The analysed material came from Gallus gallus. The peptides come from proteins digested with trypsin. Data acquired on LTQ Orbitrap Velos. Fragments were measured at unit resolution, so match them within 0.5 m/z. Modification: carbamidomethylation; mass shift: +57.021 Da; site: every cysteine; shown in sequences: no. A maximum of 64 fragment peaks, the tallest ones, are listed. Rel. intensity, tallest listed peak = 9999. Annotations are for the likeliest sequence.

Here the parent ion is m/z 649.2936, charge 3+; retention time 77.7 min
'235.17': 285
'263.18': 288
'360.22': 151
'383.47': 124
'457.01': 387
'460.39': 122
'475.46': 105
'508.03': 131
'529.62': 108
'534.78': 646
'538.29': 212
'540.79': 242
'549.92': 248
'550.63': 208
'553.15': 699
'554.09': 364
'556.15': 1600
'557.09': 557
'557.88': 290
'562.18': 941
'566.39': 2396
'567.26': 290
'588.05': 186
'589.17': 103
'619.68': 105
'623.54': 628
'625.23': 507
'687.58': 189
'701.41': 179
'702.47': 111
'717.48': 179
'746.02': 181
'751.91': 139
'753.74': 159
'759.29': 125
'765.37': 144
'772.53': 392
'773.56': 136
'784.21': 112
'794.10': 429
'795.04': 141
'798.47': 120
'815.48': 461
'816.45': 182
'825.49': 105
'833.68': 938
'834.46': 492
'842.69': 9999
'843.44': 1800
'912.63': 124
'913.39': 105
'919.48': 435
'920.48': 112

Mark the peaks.
- 538.29: y4
- 625.23: y5 +S
- 772.53: y6 +F
- 919.48: y7 +M[Oxidation]
- 566.39: y9(2+) +PD
- 623.54: y10(2+) +N
- 794.10: y13(2+) +PPF
- 842.69: y14(2+) +P
- 263.18: b2 +YV
- 815.48: b7
- 833.68: y14-18(2+)
- 235.17: a2
- 773.56: y6 13C
- 816.45: b7 13C
- 920.48: y7 13C

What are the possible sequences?
YVPPPFNPDM[Oxidation]FSFDEK, firm, 99%

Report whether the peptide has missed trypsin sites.
Missed sites: 0.

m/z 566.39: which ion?
m/z 566.39 = y9(2+); the last 9 residues (PDMFSFDEK), charge 2+.

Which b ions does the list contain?
b2 and b7.